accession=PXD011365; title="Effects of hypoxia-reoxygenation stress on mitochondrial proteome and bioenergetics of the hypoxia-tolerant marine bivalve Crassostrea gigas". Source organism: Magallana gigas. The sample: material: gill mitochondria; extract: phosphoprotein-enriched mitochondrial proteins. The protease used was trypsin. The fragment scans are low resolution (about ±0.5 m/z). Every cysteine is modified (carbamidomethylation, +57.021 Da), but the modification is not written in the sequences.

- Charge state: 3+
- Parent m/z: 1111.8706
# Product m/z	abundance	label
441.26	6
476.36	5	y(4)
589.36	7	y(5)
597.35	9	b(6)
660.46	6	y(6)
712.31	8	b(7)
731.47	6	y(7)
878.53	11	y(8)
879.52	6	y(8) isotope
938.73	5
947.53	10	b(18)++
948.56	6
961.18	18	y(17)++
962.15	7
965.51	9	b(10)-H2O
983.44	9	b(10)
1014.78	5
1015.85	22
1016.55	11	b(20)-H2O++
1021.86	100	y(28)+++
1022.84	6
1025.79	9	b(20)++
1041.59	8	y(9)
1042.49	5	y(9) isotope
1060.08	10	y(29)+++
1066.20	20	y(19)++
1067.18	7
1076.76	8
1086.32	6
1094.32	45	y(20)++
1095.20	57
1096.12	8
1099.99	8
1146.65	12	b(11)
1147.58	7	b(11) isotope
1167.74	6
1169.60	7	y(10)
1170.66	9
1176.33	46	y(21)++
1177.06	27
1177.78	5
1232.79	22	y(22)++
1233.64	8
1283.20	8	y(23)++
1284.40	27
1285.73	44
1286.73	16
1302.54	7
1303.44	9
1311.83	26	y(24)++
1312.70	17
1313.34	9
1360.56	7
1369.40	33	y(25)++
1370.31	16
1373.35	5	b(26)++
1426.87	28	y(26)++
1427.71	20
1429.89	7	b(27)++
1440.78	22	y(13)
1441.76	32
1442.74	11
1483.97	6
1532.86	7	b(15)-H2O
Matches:
1. VGDPLDDGTLYGPLHSQQGVDQYFAALEEAK - almost certain
PTMs: none
Elemental formula: C148H221N37O51
Intensity explained: 56%
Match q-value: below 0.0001
Measured neutral mass: 3332.590 Da